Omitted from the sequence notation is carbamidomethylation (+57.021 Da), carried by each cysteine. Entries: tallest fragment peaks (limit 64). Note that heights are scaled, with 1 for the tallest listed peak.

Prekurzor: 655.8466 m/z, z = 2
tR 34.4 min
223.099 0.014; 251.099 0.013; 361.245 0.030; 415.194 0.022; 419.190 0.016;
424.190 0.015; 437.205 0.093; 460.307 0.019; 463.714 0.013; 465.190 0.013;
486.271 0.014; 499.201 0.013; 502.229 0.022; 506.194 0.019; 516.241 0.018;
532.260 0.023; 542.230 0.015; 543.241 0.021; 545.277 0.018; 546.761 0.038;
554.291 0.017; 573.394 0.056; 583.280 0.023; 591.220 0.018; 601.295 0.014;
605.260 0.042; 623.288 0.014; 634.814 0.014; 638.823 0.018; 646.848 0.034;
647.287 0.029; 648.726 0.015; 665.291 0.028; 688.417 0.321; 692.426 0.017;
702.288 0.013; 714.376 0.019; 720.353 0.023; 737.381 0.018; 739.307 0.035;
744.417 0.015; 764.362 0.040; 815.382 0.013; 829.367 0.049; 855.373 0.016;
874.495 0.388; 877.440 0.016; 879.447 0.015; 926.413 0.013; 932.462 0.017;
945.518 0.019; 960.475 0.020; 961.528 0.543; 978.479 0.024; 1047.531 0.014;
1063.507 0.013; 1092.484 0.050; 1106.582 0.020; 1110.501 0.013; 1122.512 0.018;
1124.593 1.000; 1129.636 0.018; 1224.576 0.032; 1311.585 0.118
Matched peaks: 1124.593 = y(9) | 961.528 = y(8) | 874.495 = y(7) | 688.417 = y(6) | 437.205 = b(4) | 573.394 = y(5) | 605.260 = b(5)-H2O | 646.848 = parent-H2O^2 | 361.245 = y(3) | 415.194 = WDL internal | 502.229 = SWDL internal | 1106.582 = y(9)-H2O | 460.307 = y(4) | 554.291 = y(9)-NH3^2 | 932.462 = b(8)-H2O | 419.190 = b(4)-H2O | 623.288 = b(5) | 251.099 = YS internal
Top candidate: SVYSWDLVITK (confidence 99%)
Chemical formula: C62H95N13O18 | Precursor mass error: -10.0 ppm | Explained intensity: 72% | Cleavages seen: 7 of 10 | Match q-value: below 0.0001 | Species: Periconia digitata | Neutral mass: 1309.679 Da | Order not fixed by the main ion series: S1-V2, I9-K11

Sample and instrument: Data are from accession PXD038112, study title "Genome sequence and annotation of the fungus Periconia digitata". The material is from Periconia digitata. The sample: strain: Y3 (CNCM I-4278); material: mycelium. Cleaved with trypsin. Spectra from timsTOF Pro.